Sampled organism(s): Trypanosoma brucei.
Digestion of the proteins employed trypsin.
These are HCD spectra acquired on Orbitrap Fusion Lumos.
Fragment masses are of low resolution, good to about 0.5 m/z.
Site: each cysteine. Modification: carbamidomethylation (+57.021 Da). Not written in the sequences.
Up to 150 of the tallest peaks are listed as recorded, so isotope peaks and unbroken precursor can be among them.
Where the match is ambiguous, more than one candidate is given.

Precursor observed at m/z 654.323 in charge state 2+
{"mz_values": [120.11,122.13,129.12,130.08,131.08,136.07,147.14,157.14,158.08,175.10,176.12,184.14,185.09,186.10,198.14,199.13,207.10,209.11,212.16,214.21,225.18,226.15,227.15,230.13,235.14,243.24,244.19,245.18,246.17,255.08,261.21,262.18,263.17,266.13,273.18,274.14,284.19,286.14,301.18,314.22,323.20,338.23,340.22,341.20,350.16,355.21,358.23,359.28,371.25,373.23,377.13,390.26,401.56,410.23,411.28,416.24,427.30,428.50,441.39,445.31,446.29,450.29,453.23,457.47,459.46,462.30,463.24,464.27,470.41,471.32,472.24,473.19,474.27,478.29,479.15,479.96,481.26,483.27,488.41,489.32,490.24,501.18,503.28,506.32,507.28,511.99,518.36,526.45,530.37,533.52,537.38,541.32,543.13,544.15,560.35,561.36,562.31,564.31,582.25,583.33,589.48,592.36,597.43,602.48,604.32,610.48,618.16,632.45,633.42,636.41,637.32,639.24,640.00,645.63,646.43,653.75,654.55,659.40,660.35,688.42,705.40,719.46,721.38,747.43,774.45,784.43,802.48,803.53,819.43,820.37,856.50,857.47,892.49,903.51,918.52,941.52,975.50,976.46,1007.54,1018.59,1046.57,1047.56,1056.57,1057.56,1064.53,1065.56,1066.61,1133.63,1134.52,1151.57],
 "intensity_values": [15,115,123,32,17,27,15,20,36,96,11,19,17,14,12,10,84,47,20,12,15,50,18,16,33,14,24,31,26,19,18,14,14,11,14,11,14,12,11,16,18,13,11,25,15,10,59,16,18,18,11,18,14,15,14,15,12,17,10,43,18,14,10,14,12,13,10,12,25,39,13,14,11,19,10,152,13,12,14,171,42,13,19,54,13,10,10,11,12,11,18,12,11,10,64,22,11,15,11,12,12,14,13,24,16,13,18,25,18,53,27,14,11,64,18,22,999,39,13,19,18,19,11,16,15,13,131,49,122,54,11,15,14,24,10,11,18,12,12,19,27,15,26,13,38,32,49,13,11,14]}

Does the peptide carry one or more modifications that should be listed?
No, there is none to report.

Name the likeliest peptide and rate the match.
1. SFDRPTDVGASR: very strong

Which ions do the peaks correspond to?
imm(F) = 120.11, y1-H2O = 157.14, y1 = 175.10, a2 = 207.10, b2 = 235.14, y2-H2O = 244.19, y2-NH3 = 245.18, y2 = 262.18, b3 = 350.16, y4-NH3 = 373.23, y4 = 390.26, a4 = 478.29, y9 2+ = 479.96, y5 = 489.32, y5 iso1 = 490.24, b4 = 506.32, b4 iso1 = 507.28, y10 2+ = 537.38, y6 = 604.32, parent-H2O 2+ = 645.63, y7-NH3 = 688.42, y7 = 705.40, y8-H2O = 784.43, y8 = 802.48, y8 iso1 = 803.53, b7 = 819.43, b7 iso1 = 820.37, b8 = 918.52, y9-NH3 = 941.52, b9 = 975.50, b9 iso1 = 976.46, b10 = 1046.57, b10 iso1 = 1047.56, y10-NH3 = 1056.57, y10-NH3 iso1 = 1057.56, b11 = 1133.63, b11 iso1 = 1134.52

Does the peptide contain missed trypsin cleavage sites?
No, none.

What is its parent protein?
Phosphatidylinositol-4-phosphate 5-kinase related (TB927.1.740, Q4GZE4), residues 408 to 419.

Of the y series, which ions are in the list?
y1, y2, y4, y5, y6, y7, y8, y9 and y10.